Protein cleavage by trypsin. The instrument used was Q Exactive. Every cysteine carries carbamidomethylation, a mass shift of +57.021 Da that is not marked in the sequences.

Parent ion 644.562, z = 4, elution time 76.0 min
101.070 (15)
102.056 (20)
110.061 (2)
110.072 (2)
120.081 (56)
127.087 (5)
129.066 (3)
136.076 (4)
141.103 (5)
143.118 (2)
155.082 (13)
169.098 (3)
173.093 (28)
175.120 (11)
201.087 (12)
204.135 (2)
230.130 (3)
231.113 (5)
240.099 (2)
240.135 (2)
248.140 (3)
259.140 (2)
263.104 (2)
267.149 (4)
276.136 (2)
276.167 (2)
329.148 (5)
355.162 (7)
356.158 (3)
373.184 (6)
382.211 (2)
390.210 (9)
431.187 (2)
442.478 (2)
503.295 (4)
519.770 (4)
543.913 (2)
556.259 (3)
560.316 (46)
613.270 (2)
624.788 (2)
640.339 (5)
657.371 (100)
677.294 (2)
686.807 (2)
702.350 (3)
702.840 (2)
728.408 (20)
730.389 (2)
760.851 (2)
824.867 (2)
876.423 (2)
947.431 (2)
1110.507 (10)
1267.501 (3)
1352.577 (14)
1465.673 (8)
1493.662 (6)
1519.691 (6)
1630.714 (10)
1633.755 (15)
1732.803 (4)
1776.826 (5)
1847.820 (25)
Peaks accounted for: y1 +R at 175.120; y2 +T at 276.167; y3 +N at 390.210; y4 +I at 503.295; y5 +G at 560.316; y6 +P at 657.371; y7 +A at 728.408; b2 +AE at 201.087; b3 +Q at 329.148; b11 at 1267.501; b13 +IL at 1493.662; b16 +PAA at 1732.803; b17 +D at 1847.820; y2-NH3 at 259.140; y3-NH3 at 373.184; y6-NH3 at 640.339; a2 at 173.093; a13 at 1465.673; int PG-CO at 127.087; int PA-CO at 141.103; int PG at 155.082; int PA at 169.098; int PAA at 240.135; int QF-CO at 248.140; int QF at 276.136; int PAAD at 355.162; int PGIN at 382.211; Imm-Q at 101.070; Imm-E at 102.056; Imm-F at 120.081
Assignment: AEQFFDSTFVGILPAADAPGINTR, carrying a calcium ion in place of two protons (+37.947 Da) at an undetermined site (highly likely)
Observed mass: 2574.219 Da